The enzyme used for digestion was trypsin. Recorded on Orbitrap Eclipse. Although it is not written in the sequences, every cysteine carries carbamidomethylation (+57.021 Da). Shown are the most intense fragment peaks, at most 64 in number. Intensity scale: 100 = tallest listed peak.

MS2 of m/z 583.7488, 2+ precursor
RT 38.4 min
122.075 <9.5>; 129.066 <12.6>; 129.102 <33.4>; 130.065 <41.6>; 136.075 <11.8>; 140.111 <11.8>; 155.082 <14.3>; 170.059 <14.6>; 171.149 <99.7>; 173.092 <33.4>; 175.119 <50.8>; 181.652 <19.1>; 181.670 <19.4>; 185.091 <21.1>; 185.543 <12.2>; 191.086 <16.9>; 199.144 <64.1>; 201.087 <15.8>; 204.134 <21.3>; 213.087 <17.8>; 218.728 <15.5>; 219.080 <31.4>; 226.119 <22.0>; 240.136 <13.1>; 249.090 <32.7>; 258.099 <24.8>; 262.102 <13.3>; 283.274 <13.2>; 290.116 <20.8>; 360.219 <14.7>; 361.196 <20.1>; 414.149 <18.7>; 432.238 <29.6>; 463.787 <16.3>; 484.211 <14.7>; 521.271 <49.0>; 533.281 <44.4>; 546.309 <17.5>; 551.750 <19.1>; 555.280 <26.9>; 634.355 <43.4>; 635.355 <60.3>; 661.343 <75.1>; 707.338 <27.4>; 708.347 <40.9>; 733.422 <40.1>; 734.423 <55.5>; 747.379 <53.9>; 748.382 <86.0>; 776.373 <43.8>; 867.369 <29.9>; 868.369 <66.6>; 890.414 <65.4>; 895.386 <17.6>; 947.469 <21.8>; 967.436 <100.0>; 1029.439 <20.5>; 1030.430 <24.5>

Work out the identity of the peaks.
* 175.119 = y1
* 213.087 = b2-64
* 249.090 = a2
* 361.196 = y2
* 432.238 = y3
* 533.281 = y4
* 551.750 = prec-64(2+)
* 661.343 = y6
* 776.373 = y7
* 890.414 = y8

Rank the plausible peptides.
* M[Oxidation]ENDGATAWR (99%)

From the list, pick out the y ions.
y1, y2, y3, y4, y6, y7 and y8.

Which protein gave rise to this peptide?
Conserved alanine rich protein (Rv2844, I6Y1V1), residues 106 to 115.

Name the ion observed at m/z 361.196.
Peak m/z 361.196 -> y2: the last 2 residues (WR), charge 1+.

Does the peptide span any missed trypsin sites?
None present.